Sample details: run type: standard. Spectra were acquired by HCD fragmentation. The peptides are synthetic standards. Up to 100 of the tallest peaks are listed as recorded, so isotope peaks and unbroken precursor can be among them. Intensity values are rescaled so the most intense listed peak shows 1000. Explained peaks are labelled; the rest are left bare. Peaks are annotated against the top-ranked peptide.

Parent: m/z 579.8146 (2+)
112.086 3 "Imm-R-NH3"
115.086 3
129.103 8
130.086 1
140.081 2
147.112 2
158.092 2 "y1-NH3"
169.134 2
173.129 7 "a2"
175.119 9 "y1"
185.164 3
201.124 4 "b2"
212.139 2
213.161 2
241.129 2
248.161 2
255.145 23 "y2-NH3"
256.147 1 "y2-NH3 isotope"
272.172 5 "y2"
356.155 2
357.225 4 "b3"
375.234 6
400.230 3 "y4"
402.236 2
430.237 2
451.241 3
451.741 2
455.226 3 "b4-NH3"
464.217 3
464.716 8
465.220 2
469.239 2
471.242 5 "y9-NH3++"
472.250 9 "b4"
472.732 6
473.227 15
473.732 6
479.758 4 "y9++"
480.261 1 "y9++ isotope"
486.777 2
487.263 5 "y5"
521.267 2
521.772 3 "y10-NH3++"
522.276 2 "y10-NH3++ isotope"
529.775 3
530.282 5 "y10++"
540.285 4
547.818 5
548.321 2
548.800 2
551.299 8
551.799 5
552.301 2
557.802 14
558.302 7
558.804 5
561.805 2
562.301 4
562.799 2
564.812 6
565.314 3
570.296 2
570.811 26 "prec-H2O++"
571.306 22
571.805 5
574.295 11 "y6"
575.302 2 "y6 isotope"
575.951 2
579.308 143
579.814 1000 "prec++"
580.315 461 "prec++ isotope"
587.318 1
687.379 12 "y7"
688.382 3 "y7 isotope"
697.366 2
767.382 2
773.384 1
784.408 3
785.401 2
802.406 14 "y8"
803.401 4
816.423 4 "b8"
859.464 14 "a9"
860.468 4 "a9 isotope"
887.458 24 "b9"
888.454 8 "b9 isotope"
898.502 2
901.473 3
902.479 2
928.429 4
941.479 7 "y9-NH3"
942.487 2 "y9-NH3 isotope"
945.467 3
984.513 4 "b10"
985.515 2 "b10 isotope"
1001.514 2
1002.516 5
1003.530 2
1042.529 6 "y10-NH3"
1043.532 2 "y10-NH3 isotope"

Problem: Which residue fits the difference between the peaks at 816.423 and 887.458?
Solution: Here the gap is 71.035, a match for alanine (A) with its residue mass of 71.037.

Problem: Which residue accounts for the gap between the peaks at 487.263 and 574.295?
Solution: Peak-to-peak difference 87.032; matches serine (S), residue mass 87.032.

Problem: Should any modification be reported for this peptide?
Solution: No modifications to list.

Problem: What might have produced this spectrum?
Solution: VTRDLSSGAPR, probability 0.99

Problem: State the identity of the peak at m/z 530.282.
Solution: m/z 530.282 = y10++; the last 10 residues (TRDLSSGAPR), charge 2+.